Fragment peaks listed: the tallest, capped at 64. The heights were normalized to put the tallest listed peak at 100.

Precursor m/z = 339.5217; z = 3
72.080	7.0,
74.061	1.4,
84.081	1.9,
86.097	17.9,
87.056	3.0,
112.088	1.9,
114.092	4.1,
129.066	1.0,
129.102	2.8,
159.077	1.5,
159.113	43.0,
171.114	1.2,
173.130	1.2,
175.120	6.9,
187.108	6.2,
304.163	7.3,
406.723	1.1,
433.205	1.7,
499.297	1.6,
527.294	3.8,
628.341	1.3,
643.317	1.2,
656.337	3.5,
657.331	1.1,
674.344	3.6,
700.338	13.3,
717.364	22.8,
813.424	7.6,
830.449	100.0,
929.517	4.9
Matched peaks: y1 +R = 175.120 | y2 +E = 304.163 | y3 +E = 433.205 | y6 +GAR = 717.364 | y7 +I = 830.449 | y8 +V = 929.517 | b2 +SV = 187.108 | y5-NH3 = 643.317 | y6-NH3 = 700.338 | y7-NH3 = 813.424 | y7-H2O²⁺ = 406.723 | a2 = 159.113 | int. GA = 129.066 | int. IG = 171.114 | immonium V = 72.080 | immonium L/I = 86.097 | immonium R-NH3 = 112.088
Leading candidate: SVIGAREER, high
Mods: none
Theoretical neutral mass: 1015.5411 Da
Share of listed intensity explained: 89%
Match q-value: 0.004

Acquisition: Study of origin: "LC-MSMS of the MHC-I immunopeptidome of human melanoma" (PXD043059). organism=Homo sapiens. Sample conditions: extract: MHC class I immunoprecipitated peptides. Undigested sample; no protease applied. What were the spectra measured on? orbitrap.